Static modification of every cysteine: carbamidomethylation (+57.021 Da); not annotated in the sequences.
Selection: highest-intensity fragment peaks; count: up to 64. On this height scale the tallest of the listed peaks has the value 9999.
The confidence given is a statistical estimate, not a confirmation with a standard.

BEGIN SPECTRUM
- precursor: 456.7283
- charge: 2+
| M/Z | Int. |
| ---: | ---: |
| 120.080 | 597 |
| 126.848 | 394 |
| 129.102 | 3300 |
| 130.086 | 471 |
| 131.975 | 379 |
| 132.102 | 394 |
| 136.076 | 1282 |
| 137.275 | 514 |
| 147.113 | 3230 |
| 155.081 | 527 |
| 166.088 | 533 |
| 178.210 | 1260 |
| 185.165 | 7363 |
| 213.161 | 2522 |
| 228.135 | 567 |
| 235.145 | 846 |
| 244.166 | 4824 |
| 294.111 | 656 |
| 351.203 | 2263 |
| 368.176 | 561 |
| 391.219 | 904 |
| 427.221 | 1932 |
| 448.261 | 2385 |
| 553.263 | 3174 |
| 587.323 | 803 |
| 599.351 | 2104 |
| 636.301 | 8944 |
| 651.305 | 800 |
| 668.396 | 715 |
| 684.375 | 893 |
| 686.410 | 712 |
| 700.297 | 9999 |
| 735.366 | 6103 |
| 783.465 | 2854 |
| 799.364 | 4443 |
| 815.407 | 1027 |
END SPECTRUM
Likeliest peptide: IVM(+15.99)SDGFK [99%]
Modified residues: oxidation on M3
Formula: C40H65N9O13S
Theoretical neutral mass: 911.4423 Da
Mass error: -0.2 ppm
Bond coverage: 5 of 7
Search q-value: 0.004
Taxon: Trichoplusia ni
Order not shown by the fragments: S4-D5, G6-F7
Peak annotations: 147.113 (y1), 351.203 (y3), 553.263 (y5), 700.297 (y6), 799.364 (y7), 213.161 (b2), 129.102 (y1-H2O), 130.086 (y1-NH3), 636.301 (y6-CH4SO), 735.366 (y7-CH4SO), 185.165 (a2), 120.080 (imm(F))

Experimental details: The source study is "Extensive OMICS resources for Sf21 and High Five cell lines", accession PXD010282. Species in the dataset: Spodoptera frugiperda and Trichoplusia ni. Experimental condition: strain: High Five; material: cells; extract: tryptic peptides, high pH reversed-phase prefractionated; method: MaxQuant Andromeda peak list, HCD FTMS. The digestion used trypsin. The peak lists were processed by MaxQuant, which moves fragments of known charge to their 1+ m/z.